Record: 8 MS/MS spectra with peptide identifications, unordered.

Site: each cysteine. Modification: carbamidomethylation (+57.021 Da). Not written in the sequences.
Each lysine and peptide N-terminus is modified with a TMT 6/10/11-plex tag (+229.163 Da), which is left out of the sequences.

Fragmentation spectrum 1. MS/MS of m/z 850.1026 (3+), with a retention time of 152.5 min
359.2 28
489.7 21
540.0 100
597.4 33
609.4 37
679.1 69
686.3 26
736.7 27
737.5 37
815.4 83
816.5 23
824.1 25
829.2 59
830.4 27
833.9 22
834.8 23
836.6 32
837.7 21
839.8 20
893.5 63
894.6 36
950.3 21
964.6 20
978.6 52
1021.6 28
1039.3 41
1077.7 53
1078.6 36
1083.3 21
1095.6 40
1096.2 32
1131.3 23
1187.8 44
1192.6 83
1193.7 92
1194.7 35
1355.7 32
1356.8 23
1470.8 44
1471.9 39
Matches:
* SQIQEYVDYN(deam)GGAGVQHIALR - 99%
Precursor error: -2.4 ppm | Explained intensity: 80% | From protein: 4-hydroxyphenylpyruvate dioxygenase (Hpd, P32755) | Residues: 250-270
Peak annotations: 359.2 = y3 | 489.7 = b6++ | 540.0 = y11++ | 597.4 = y12++ | 609.4 = y5 | 679.1 = y13++ | 686.3 = b4 | 736.7 = y14++ | 737.5 = y6 | 815.4 = b5 | 816.5 = b5 isotope | 836.6 = y7 | 837.7 = y7 isotope | 893.5 = y8 | 894.6 = y8 isotope | 964.6 = y9 | 978.6 = b6 | 1021.6 = y10 | 1039.3 = b17++ | 1077.7 = b7 | 1095.6 = b18++ | 1131.3 = b19++ | 1187.8 = b20++ | 1192.6 = b8 | 1193.7 = y12 | 1194.7 = y12 isotope | 1355.7 = b9 | 1470.8 = b10 | 1471.9 = b10 isotope

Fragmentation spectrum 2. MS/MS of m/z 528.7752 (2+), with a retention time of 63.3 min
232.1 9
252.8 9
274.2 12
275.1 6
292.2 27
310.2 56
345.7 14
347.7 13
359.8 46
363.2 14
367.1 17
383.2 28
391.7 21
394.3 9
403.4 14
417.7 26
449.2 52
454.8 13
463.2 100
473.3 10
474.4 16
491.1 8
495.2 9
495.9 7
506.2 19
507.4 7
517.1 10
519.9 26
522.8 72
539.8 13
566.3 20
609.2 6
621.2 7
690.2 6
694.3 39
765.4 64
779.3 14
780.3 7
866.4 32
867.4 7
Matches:
* HQAQACL - 99%
Precursor error: -2.5 ppm | Explained intensity: 43% | From protein: Myb-binding protein 1A (Mybbp1a, O35821) | Residues: 1025-1031
Peak annotations: 274.2 = y2-H2O | 292.2 = y2 | 347.7 = b4++ | 363.2 = y3 | 367.1 = b1 | 383.2 = b5++ | 463.2 = b6++ | 491.1 = y4 | 495.2 = b2 | 519.9 = parent-H2O++ | 566.3 = b3 | 690.2 = y6 | 694.3 = b4 | 765.4 = b5

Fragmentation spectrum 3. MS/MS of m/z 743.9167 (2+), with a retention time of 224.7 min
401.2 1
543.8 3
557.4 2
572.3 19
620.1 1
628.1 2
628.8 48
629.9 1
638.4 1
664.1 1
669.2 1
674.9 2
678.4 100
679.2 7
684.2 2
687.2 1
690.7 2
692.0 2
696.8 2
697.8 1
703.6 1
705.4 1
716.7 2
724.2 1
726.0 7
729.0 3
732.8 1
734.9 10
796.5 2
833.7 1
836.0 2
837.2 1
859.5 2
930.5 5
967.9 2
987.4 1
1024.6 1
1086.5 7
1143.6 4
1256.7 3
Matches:
* TNELGDAGVGLVL - 90%
Precursor error: -3.6 ppm | Explained intensity: 19% | From protein: Ribonuclease inhibitor (Rnh1, P29315) | Residues: 60-72
Peak annotations: 572.3 = b10++ | 734.9 = parent-H2O++ | 859.5 = b6 | 930.5 = b7 | 1086.5 = b9 | 1143.6 = b10 | 1256.7 = b11

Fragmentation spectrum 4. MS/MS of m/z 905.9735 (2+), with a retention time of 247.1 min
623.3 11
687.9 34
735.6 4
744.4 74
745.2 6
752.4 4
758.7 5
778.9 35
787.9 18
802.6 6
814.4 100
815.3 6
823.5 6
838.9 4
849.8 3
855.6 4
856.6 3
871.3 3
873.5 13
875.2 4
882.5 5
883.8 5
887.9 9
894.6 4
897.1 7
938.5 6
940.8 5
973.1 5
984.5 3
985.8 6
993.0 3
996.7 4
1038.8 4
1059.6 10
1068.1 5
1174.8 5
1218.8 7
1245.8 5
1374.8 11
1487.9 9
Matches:
* LFAQLAGEDAEISAF - 90%
Precursor error: -1.5 ppm | Explained intensity: 17% | From protein: Calpain-2 catalytic subunit (Capn2, Q07009) | Residues: 537-551
Peak annotations: 752.4 = y7 | 802.6 = b5 | 855.6 = b6-H2O | 873.5 = b6 | 897.1 = parent-H2O++ | 938.5 = y9 | 1059.6 = b8 | 1174.8 = b9 | 1245.8 = b10 | 1374.8 = b11 | 1487.9 = b12

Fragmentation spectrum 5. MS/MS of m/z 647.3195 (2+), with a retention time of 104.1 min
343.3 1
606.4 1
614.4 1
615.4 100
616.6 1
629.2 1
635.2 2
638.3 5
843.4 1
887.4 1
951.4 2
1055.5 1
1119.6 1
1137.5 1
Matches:
* ISYSYM(ox)ER - 90%
Precursor error: -2.3 ppm | Explained intensity: 6% | From protein: Epoxide hydrolase 1 (Ephx1, P07687) | Residues: 421-428
Peak annotations: 343.3 = b1 | 638.3 = parent-H2O++ | 1119.6 = b7

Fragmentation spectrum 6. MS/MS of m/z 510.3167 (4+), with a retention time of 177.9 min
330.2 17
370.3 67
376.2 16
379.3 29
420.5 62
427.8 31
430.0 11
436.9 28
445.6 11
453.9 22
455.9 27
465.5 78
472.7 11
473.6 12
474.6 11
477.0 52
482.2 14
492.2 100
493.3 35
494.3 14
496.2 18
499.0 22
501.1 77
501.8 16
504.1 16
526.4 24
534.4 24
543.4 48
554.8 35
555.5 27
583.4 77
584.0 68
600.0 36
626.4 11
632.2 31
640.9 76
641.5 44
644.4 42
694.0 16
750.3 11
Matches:
* SIITLDGGVLVHVQK via the M+1 peak - 99%
Explained intensity: 45%
Peak annotations: 376.2 = y1 | 420.5 = y5++ | 427.8 = y10+++ | 465.5 = b7++ or y11+++ | 477.0 = y6++ | 526.4 = y7++ | 534.4 = b9-H2O++ | 543.4 = b3 or b9++ | 554.8 = y8++ | 583.4 = y9++ | 600.0 = b10++ | 626.4 = b4-H2O | 640.9 = y10++ | 644.4 = b4

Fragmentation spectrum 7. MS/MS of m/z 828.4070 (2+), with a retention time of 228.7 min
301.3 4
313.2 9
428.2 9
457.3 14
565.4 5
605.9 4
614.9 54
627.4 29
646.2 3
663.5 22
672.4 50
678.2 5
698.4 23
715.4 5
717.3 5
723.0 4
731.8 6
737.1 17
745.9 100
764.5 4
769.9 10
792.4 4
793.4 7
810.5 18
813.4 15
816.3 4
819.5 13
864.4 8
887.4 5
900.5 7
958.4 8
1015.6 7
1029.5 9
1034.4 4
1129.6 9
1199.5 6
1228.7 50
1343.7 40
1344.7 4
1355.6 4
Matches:
* AGVGIADSDNVDFF - 99%
Precursor error: -2.8 ppm | Explained intensity: 43% | From protein: Lysophosphatidic acid phosphatase type 6 (Acp6, F6Q1U6) | Residues: 224-237
Peak annotations: 301.3 = b1 | 313.2 = y2 | 428.2 = y3 | 457.3 = b3 | 627.4 = b5 | 698.4 = b6 | 813.4 = b7 | 819.5 = parent-H2O++ | 900.5 = b8 | 958.4 = y8 | 1015.6 = b9 | 1029.5 = y9 | 1129.6 = b10 | 1199.5 = y11 | 1228.7 = b11 | 1343.7 = b12 | 1344.7 = b12 isotope | 1355.6 = y13

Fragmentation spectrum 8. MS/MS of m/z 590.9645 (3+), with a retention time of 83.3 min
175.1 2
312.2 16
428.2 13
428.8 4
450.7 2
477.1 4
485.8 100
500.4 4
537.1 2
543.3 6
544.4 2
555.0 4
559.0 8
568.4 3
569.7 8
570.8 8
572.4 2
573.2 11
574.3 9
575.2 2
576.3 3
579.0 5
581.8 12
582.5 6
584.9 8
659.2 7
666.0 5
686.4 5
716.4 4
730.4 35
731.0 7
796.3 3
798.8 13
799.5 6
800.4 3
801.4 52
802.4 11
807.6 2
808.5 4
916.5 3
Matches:
* ETILN(deam)DREEEHR - 99%
Precursor error: -1.7 ppm | Explained intensity: 70%
Peak annotations: 175.1 = y1 | 312.2 = y2 | 428.2 = y6++ | 485.8 = y7++ | 543.3 = y8++ | 573.2 = b3 | 584.9 = parent-H2O+++ | 666.0 = b9++ | 686.4 = b4 | 730.4 = b10++ | 798.8 = b11++ | 801.4 = b5 | 802.4 = b5 isotope | 916.5 = b6

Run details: Species of origin: Rattus norvegicus. Conditions of this sample: strain: Han Wistar (RjHan:WI); time: 12 weeks on diet; diet: CDAA and CSAA animals mixed in one TMT plex. Digestion was done with trypsin. MS/MS on Orbitrap Fusion Lumos, fragmentation by CID. Fragment tolerance: 0.5 m/z.